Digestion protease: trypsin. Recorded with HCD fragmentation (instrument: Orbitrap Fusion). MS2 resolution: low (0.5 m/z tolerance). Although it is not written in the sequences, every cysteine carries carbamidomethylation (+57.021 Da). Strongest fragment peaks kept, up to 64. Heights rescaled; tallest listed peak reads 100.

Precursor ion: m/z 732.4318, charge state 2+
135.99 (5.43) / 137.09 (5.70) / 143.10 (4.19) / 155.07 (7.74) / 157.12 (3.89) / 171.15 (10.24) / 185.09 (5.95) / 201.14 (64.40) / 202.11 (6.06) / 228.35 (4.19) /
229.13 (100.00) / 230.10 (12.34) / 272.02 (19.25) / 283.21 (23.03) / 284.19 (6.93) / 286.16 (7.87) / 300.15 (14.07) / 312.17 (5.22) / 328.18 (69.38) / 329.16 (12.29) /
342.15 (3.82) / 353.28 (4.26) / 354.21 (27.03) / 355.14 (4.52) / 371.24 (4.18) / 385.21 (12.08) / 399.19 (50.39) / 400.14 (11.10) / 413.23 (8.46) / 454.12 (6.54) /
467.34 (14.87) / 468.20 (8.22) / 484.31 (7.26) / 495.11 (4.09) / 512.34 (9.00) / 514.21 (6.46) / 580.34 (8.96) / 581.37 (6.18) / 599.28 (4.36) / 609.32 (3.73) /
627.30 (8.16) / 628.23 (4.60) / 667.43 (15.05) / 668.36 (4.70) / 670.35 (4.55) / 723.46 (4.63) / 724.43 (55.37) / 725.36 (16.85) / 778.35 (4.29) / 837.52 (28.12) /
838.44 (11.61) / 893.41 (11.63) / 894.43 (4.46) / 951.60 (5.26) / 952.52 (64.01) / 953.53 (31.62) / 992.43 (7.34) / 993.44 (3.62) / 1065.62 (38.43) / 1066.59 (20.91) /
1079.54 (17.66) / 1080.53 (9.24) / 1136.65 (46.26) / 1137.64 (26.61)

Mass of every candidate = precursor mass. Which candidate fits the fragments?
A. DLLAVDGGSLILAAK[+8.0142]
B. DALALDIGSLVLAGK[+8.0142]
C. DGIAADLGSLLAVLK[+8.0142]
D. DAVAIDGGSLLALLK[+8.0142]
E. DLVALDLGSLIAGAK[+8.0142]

E, which is DLVALDLGSLIAGAK[+8.0142].

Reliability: 99%
Fragment ions: 137.09 y1-H2O+, 155.07 y1+, 201.14 a2+, 229.13 b2+, 283.21 y3+, 300.15 a3+, 328.18 b3+, 354.21 y4+, 355.14 y4+ iso1, 371.24 a4+, 399.19 b4+, 400.14 b4+ iso1, 467.34 y5+, 484.31 a5+, 512.34 b5+, 580.34 y6+, 599.28 a6+, 609.32 b6-H2O+, 627.30 b6+, 667.43 y7+, 668.36 y7+ iso1, 724.43 y8+, 725.36 y8+ iso1, 837.52 y9+, 838.44 y9+ iso1, 952.52 y10+, 953.53 y10+ iso1, 1065.62 y11+, 1066.59 y11+ iso1, 1136.65 y12+, 1137.64 y12+ iso1